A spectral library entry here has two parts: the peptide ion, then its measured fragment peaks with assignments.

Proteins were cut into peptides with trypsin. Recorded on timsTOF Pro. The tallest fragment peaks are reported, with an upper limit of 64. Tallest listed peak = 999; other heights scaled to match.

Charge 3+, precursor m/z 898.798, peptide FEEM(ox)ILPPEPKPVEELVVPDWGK
260.076 (rel. int. 13)
390.209 (rel. int. 17) = y3
501.196 (rel. int. 14)
503.252 (rel. int. 16) = int EM(ox)IL
550.295 (rel. int. 14)
553.192 (rel. int. 78) = b4
602.276 (rel. int. 17) = b5-CH4SO
602.294 (rel. int. 64) = y5
613.281 (rel. int. 21)
632.298 (rel. int. 34)
638.285 (rel. int. 37) = a5
650.330 (rel. int. 13)
666.258 (rel. int. 11)
666.280 (rel. int. 161) = b5
677.974 (rel. int. 11)
684.356 (rel. int. 11) = y12²⁺
701.361 (rel. int. 66) = y6
712.320 (rel. int. 12)
715.365 (rel. int. 12) = b6-CH4SO
751.370 (rel. int. 46) = a6
752.360 (rel. int. 13)
753.380 (rel. int. 15) = b13-H2O²⁺
761.350 (rel. int. 21) = b6-H2O
778.811 (rel. int. 10)
779.306 (rel. int. 12)
779.362 (rel. int. 291) = b6
800.420 (rel. int. 25) = y7
809.712 (rel. int. 12)
871.058 (rel. int. 11)
875.460 (rel. int. 22)
876.411 (rel. int. 26) = b7
944.156 (rel. int. 10)
955.104 (rel. int. 15)
969.439 (rel. int. 10)
1008.947 (rel. int. 11)
1016.424 (rel. int. 10)
1027.460 (rel. int. 10)
1042.557 (rel. int. 17) = y9
1042.818 (rel. int. 10)
1051.449 (rel. int. 10)
1081.180 (rel. int. 14)
1102.521 (rel. int. 38) = b9
1122.857 (rel. int. 22)
1161.978 (rel. int. 11)
1210.668 (rel. int. 10)
1215.416 (rel. int. 10)
1414.935 (rel. int. 10)
1465.704 (rel. int. 21)
1592.863 (rel. int. 60) = y14
1652.821 (rel. int. 20) = b14
1818.949 (rel. int. 44) = y16
1895.948 (rel. int. 16)
1916.011 (rel. int. 999) = y17
1978.866 (rel. int. 19)
1995.018 (rel. int. 26)
2029.099 (rel. int. 188) = y18
2032.913 (rel. int. 80)
2093.088 (rel. int. 19) = b18
2142.185 (rel. int. 87) = y19
2289.212 (rel. int. 43) = y20
2418.252 (rel. int. 57) = y21
2630.392 (rel. int. 73)
2678.137 (rel. int. 35)
2694.374 (rel. int. 740) = precursor
Reliability: 99%

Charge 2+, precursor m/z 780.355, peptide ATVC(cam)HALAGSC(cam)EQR
346.186 (rel. int. 11)
499.721 (rel. int. 11)
562.772 (rel. int. 12)
564.763 (rel. int. 51) = y10²⁺
569.247 (rel. int. 60) = b5
569.775 (rel. int. 13)
582.750 (rel. int. 13)
593.639 (rel. int. 15)
595.278 (rel. int. 14)
600.227 (rel. int. 11)
601.050 (rel. int. 11)
613.297 (rel. int. 14)
636.766 (rel. int. 11)
640.282 (rel. int. 23) = b6
640.313 (rel. int. 10)
648.214 (rel. int. 11)
659.732 (rel. int. 12)
664.702 (rel. int. 10)
672.706 (rel. int. 13)
679.272 (rel. int. 12) = y5
680.283 (rel. int. 25)
683.324 (rel. int. 16)
694.314 (rel. int. 68) = y12²⁺
695.808 (rel. int. 11)
720.851 (rel. int. 12)
725.367 (rel. int. 14)
727.236 (rel. int. 11)
736.308 (rel. int. 61) = y6
736.351 (rel. int. 13)
745.333 (rel. int. 11)
753.374 (rel. int. 18) = b7
759.286 (rel. int. 16)
763.765 (rel. int. 10)
770.828 (rel. int. 35)
782.283 (rel. int. 14)
791.320 (rel. int. 16)
807.335 (rel. int. 65) = y7
824.403 (rel. int. 15) = b8
882.445 (rel. int. 11)
920.428 (rel. int. 85) = y8
991.458 (rel. int. 79) = y9
1080.534 (rel. int. 26)
1288.547 (rel. int. 77) = y11
1541.688 (rel. int. 114)
1559.702 (rel. int. 999) = precursor
Reliability: 99%

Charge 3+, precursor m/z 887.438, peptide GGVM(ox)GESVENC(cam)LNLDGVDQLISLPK
244.163 (rel. int. 116) = y2
263.069 (rel. int. 102)
274.099 (rel. int. 203)
357.247 (rel. int. 184) = y3
361.151 (rel. int. 110) = b4
408.188 (rel. int. 144)
426.197 (rel. int. 106)
439.158 (rel. int. 101)
440.220 (rel. int. 114)
448.145 (rel. int. 230)
457.187 (rel. int. 116)
483.214 (rel. int. 371)
499.193 (rel. int. 286)
502.197 (rel. int. 394)
511.697 (rel. int. 104)
516.209 (rel. int. 312)
529.244 (rel. int. 101)
539.275 (rel. int. 237)
547.213 (rel. int. 539) = b6
556.716 (rel. int. 101)
557.364 (rel. int. 309) = y5
560.293 (rel. int. 109)
568.741 (rel. int. 112)
573.714 (rel. int. 112)
585.249 (rel. int. 132)
590.236 (rel. int. 247)
597.281 (rel. int. 116)
612.271 (rel. int. 122)
612.302 (rel. int. 118)
616.246 (rel. int. 148) = b7-H2O
617.264 (rel. int. 137)
626.764 (rel. int. 118)
634.245 (rel. int. 328) = b7
660.280 (rel. int. 102)
674.663 (rel. int. 102)
715.304 (rel. int. 190) = b8-H2O
733.319 (rel. int. 382) = b8
745.800 (rel. int. 120)
773.229 (rel. int. 125)
798.507 (rel. int. 323) = y7
825.349 (rel. int. 102)
826.468 (rel. int. 104)
829.422 (rel. int. 120)
845.450 (rel. int. 122)
862.358 (rel. int. 296) = b9
913.534 (rel. int. 999) = y8
924.477 (rel. int. 167)
959.014 (rel. int. 114)
960.018 (rel. int. 151)
970.162 (rel. int. 114)
976.402 (rel. int. 207) = b10
1012.599 (rel. int. 120) = y9
1052.462 (rel. int. 116)
1069.624 (rel. int. 461) = y10
1070.554 (rel. int. 105)
1070.644 (rel. int. 407)
1073.064 (rel. int. 124)
1073.602 (rel. int. 105)
1136.430 (rel. int. 351) = b11
1184.654 (rel. int. 818) = y11
1411.775 (rel. int. 120) = y13
1476.643 (rel. int. 468) = b14
2015.916 (rel. int. 570)
2032.066 (rel. int. 340)
Reliability: 99%

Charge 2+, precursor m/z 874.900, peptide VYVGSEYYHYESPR
235.141 (rel. int. 19) = a2
263.137 (rel. int. 26) = b2
331.197 (rel. int. 25)
359.204 (rel. int. 21) = y3
488.245 (rel. int. 53) = y4
494.259 (rel. int. 10)
536.229 (rel. int. 22)
628.286 (rel. int. 12)
635.301 (rel. int. 18) = b6
651.306 (rel. int. 90) = y5
699.295 (rel. int. 10)
770.367 (rel. int. 13) = a7
778.380 (rel. int. 15)
780.357 (rel. int. 16) = b7-H2O
788.366 (rel. int. 96) = y6
798.364 (rel. int. 20) = b7
870.373 (rel. int. 16)
951.428 (rel. int. 71) = y7
1098.482 (rel. int. 15) = b9
1107.497 (rel. int. 18)
1114.493 (rel. int. 68) = y8
1244.541 (rel. int. 21)
1330.567 (rel. int. 17) = y10
1387.588 (rel. int. 176) = y11
1389.585 (rel. int. 14)
1390.587 (rel. int. 17) = b11
1416.623 (rel. int. 20)
1417.626 (rel. int. 24)
1437.692 (rel. int. 18)
1468.641 (rel. int. 22) = y12-H2O
1486.652 (rel. int. 321) = y12
1645.769 (rel. int. 23)
1649.718 (rel. int. 106) = y13
1711.755 (rel. int. 16)
1729.789 (rel. int. 83)
1748.787 (rel. int. 999) = precursor
Reliability: 99%